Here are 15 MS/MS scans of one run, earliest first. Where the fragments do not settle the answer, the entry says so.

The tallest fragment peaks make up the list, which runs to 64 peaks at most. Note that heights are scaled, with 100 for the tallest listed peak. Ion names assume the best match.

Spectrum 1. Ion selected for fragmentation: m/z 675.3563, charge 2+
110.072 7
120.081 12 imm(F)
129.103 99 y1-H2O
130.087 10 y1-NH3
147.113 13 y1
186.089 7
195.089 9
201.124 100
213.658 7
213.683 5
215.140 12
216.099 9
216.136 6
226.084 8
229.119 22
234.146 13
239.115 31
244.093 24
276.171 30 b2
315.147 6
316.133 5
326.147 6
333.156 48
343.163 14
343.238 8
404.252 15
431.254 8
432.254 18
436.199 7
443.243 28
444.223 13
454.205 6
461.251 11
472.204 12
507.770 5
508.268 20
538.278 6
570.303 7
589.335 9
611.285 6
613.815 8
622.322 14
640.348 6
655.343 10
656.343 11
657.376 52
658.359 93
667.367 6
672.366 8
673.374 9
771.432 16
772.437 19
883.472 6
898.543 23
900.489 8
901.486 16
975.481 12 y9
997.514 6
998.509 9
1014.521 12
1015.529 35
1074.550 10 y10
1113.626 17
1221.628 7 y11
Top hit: KFVSQGDEQALK [0.75]; something unlisted [0.25]

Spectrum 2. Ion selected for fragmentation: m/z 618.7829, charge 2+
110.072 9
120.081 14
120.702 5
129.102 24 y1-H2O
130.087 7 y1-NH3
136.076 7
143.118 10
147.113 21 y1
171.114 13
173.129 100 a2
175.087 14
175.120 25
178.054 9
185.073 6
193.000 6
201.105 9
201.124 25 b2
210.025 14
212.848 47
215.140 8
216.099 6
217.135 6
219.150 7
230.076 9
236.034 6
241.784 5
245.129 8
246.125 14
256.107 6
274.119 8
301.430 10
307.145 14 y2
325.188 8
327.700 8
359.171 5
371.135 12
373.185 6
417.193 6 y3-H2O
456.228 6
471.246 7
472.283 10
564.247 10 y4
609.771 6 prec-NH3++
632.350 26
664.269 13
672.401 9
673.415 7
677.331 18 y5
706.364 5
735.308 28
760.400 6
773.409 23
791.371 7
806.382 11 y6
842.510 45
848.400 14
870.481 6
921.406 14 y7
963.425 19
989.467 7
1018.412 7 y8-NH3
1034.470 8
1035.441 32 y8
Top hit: SINDELEQC(cam)K at M+1 [0.99]

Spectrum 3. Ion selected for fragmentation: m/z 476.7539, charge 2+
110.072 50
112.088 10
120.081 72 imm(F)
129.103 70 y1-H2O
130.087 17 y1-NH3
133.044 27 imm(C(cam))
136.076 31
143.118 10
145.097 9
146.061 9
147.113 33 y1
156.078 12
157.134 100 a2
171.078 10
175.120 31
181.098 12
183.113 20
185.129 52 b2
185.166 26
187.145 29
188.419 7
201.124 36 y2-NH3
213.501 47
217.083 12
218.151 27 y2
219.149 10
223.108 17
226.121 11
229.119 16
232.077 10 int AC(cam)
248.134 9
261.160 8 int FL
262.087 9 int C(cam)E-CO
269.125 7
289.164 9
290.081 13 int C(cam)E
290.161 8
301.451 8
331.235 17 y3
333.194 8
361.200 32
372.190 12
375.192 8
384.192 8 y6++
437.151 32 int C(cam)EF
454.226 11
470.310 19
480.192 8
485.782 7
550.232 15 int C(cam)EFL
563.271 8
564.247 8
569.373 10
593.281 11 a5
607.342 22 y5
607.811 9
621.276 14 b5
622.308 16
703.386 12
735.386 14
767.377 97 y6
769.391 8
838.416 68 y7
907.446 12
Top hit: LAC(cam)EFLAK at M+1 [0.99]

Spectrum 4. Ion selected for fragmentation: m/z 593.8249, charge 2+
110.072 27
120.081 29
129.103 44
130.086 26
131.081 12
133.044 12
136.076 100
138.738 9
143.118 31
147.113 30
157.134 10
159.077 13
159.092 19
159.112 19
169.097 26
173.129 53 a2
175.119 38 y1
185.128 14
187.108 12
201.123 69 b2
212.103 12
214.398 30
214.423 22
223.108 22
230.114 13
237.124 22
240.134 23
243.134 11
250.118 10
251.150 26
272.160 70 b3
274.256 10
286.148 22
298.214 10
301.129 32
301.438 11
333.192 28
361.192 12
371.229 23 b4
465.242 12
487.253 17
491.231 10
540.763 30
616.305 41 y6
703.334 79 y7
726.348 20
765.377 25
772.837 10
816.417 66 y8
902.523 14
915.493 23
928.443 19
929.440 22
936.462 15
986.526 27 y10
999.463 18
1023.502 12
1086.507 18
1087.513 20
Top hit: SLAVLSGSEAPR [0.99]

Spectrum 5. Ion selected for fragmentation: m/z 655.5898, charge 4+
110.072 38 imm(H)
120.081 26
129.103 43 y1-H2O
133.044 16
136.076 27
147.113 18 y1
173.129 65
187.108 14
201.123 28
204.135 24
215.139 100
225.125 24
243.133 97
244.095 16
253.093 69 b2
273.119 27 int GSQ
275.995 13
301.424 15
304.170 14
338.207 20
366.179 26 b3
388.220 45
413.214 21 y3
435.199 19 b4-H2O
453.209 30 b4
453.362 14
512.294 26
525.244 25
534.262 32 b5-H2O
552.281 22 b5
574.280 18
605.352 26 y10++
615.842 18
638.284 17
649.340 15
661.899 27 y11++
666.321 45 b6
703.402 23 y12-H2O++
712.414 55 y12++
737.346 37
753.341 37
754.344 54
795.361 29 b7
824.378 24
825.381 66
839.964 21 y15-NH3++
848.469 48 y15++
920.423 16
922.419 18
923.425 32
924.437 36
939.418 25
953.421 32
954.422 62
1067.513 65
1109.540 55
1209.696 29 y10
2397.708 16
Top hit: HDLSVNEEGSQTISAQK(cam)IIVHEK [0.60]; HDLSVNEEGSQTISAQKIIVH(cam)EK [0.05]; something unlisted [0.35]
Too few site-determining ions to place the modification firmly.

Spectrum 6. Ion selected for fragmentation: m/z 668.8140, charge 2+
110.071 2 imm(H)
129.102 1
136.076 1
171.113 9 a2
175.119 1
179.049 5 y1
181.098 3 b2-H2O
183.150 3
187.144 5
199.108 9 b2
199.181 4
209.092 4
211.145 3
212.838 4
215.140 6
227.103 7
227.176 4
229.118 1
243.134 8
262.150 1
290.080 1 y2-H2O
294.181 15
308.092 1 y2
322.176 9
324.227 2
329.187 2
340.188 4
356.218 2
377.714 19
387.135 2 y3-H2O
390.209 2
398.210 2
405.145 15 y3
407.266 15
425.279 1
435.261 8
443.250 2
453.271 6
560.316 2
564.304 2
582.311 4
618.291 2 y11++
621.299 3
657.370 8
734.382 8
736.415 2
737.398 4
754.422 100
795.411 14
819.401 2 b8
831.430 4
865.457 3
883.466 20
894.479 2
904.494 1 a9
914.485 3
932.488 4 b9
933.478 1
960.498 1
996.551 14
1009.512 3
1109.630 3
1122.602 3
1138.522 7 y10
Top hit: TPPSLDHALPEC(cam) [0.99]

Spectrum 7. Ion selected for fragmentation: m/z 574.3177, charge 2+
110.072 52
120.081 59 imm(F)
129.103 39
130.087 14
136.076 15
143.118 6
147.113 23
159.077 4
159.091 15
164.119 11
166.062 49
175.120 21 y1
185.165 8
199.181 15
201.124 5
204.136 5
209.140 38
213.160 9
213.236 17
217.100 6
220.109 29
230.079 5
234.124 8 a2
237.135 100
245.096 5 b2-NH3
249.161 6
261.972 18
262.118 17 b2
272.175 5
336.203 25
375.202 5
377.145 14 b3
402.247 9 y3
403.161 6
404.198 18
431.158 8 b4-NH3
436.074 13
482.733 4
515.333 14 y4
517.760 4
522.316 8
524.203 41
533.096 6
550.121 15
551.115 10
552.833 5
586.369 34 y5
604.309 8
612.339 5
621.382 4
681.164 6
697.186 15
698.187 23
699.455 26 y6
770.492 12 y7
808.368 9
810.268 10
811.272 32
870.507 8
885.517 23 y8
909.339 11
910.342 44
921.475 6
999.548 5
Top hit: FNDALAIVQR at M+1 [0.99]

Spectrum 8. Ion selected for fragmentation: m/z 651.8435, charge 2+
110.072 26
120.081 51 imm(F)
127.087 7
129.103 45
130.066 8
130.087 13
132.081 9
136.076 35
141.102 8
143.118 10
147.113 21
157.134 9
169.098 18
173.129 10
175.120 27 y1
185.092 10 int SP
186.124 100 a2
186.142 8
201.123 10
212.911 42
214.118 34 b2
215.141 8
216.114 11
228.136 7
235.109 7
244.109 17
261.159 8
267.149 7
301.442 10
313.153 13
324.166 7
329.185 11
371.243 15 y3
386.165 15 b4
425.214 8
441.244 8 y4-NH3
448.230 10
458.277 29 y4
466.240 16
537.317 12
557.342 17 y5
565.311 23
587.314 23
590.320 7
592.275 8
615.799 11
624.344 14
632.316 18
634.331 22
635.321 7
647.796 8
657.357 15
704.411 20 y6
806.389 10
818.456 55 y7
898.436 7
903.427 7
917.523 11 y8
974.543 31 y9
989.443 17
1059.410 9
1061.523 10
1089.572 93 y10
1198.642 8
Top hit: NVN(deam)GVNFVSPVR [0.99]

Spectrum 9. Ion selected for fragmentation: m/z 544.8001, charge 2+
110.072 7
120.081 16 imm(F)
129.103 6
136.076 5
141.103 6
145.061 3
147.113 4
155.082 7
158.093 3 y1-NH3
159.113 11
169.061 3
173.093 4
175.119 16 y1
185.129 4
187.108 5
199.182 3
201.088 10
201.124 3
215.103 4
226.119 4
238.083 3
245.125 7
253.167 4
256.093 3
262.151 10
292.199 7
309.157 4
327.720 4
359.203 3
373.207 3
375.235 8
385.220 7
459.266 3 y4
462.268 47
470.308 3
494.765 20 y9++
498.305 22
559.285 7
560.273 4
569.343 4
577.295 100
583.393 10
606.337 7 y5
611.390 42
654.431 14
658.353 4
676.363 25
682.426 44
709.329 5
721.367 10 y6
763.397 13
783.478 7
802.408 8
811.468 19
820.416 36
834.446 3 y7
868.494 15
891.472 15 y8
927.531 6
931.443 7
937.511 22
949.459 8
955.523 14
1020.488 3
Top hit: VPGIDFNAVR at M+1 [0.90]

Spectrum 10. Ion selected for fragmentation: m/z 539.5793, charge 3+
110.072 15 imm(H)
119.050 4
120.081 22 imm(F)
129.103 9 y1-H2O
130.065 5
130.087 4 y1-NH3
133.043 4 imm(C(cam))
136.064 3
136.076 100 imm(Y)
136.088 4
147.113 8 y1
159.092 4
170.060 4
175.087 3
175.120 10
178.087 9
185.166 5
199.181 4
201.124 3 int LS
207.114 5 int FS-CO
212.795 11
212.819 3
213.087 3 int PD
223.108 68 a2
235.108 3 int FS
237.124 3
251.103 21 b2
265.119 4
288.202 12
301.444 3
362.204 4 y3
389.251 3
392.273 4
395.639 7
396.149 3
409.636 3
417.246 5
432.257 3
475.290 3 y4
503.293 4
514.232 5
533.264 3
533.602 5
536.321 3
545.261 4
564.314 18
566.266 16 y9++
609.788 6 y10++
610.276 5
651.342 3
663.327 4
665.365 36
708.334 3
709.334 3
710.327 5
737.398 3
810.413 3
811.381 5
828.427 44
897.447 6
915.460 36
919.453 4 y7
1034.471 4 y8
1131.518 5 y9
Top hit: SYFSPDC(cam)FHLSQK at M+1 [0.99]

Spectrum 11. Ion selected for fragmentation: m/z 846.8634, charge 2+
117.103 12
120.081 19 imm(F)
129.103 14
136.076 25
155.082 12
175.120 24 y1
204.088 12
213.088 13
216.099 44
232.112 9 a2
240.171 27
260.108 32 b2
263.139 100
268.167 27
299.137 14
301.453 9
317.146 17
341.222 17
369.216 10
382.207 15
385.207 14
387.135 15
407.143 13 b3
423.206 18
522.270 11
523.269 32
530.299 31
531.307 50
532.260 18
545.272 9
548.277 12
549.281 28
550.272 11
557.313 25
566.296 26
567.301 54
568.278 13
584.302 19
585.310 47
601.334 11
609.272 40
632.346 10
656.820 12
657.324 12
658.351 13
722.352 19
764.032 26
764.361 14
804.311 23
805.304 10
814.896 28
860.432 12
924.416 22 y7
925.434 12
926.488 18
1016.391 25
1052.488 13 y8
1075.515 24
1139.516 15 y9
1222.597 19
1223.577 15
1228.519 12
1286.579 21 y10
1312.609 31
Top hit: VC(cam)M(ox)FSQW(diox)IADTMR [0.25]; VC(cam)M(ox)FSQWIADTM(diox)R [0.15]; something unlisted [0.60]
Too few site-determining ions to place the modification firmly.

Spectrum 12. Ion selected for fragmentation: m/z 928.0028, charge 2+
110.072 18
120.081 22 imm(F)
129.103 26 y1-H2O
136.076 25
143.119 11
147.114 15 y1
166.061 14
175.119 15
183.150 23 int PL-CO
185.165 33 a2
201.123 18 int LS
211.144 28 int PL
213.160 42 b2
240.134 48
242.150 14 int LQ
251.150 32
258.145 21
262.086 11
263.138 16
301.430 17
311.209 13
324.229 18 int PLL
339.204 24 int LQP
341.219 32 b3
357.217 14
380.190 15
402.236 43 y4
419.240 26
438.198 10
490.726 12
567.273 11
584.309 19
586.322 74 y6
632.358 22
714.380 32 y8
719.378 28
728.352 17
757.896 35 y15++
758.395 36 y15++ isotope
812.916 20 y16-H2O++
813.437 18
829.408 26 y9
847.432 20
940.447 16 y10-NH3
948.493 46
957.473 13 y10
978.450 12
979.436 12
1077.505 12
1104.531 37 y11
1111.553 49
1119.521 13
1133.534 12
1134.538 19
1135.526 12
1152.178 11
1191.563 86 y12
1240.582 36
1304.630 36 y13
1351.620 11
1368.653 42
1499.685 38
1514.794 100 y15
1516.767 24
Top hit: VLQPLLSFQDGAPSPGTK [0.99]

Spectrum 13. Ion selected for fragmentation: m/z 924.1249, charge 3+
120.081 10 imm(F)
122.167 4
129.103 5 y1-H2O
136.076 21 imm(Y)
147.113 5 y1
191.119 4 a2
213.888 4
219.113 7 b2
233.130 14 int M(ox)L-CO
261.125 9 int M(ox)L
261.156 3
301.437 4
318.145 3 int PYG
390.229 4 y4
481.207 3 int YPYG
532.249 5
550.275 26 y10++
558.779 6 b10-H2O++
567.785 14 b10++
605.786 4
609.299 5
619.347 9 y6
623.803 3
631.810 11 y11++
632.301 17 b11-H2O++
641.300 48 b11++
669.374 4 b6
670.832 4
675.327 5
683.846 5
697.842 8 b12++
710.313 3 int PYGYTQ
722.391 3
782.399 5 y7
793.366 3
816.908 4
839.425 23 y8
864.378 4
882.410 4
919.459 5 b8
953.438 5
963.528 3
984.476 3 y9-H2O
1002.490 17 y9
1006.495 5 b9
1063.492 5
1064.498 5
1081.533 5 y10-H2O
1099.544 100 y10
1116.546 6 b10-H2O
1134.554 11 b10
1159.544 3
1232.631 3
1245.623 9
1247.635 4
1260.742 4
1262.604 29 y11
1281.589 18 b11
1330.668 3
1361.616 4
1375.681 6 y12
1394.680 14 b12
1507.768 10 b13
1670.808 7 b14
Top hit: AFLSIHSYSQM(ox)LLYPYGYTQTAAK at M+1 [0.99]

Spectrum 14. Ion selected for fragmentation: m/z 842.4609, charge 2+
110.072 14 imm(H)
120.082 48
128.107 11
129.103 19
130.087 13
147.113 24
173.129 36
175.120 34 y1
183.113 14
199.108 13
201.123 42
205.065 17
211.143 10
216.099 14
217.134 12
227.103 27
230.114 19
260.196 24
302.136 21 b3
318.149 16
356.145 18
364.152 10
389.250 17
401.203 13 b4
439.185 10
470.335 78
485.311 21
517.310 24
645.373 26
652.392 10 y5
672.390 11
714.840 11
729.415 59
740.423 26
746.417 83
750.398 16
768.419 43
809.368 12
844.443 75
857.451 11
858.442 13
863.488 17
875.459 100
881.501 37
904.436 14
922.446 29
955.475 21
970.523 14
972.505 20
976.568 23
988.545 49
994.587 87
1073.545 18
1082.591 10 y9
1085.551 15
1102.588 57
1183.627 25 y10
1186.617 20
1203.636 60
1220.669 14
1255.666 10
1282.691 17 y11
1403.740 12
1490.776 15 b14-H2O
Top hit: SVDVVTSELTHILNR at M+1 [0.55]; ALPFWNEEIVPQIK [0.20]; something unlisted [0.25]
Another sequence also explains some of the peaks.

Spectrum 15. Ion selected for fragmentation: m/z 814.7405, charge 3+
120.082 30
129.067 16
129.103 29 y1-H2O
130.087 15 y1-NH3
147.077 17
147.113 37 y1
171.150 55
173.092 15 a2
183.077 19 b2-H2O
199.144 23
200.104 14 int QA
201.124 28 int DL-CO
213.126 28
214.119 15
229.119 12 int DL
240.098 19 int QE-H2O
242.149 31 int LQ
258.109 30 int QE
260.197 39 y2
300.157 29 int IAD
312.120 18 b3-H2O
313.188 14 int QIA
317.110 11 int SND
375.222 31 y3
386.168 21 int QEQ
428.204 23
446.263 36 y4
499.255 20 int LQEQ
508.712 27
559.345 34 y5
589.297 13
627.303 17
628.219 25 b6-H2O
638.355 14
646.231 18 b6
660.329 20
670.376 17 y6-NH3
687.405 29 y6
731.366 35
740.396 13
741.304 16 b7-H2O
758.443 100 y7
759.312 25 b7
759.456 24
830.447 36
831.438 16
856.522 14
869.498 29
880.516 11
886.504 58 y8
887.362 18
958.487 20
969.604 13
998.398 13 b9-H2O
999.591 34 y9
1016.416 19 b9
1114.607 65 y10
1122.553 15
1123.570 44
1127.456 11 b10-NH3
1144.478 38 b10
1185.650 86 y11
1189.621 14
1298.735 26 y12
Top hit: EAESNDLQEQIADLQAQIADLK [0.99]

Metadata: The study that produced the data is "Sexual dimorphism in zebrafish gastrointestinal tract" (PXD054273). The sample under study is from Danio rerio. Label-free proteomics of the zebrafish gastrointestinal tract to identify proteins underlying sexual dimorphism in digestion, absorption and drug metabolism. Enzyme: trypsin. Data were collected with HCD fragmentation on Q Exactive HF.